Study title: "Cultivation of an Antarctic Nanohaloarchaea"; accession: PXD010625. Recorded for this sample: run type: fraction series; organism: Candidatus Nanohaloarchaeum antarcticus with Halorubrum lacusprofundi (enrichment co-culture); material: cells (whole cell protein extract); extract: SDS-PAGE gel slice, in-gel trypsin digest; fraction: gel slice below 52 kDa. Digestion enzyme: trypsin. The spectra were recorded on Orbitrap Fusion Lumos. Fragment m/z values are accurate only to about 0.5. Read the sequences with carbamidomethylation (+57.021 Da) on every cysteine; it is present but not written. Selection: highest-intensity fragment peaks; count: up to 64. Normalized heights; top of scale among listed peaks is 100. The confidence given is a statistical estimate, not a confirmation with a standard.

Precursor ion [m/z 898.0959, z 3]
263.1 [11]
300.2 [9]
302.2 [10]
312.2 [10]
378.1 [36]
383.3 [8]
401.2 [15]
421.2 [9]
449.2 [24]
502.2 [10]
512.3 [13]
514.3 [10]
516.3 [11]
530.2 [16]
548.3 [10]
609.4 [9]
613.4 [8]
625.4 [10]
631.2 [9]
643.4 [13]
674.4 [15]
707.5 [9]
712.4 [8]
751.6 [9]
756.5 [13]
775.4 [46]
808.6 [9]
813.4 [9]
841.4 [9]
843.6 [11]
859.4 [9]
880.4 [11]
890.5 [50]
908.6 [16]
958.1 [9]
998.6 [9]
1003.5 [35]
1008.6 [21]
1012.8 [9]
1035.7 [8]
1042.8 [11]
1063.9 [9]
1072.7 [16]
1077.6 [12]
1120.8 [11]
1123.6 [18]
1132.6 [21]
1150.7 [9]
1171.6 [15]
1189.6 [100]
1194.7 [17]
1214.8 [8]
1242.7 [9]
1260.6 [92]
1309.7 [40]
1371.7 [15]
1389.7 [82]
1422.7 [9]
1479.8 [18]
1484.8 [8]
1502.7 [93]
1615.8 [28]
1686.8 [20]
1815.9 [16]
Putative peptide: FDDAVETVEAILEAGEIDTGTGFHR [almost certain]
Modified residues: none
Mass error: -0.2 ppm
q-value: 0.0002
Measured neutral mass: 2691.266 Da
Fragment assignments: 312.2 y2 | 516.3 y4 | 674.4 y6 | 775.4 y7 | 890.5 y8 | 1003.5 y9 | 1132.6 y10 | 1189.6 y11 | 1260.6 y12 | 631.2 y12++ | 1389.7 y13 | 1502.7 y14 | 1615.8 y15 | 808.6 y15++ | 1686.8 y16 | 1815.9 y17 | 908.6 y17++ | 958.1 y18++ | 1008.6 y19++ | 263.1 b2 | 378.1 b3 | 449.2 b4 | 548.3 b5 | 1077.6 b10 | 1171.6 y11-H2O | 1371.7 y13-H2O | 1484.8 y14-H2O | 530.2 b5-H2O | 859.4 b8-H2O | 643.4 b12-H2O++ | 421.2 a4 or y12+++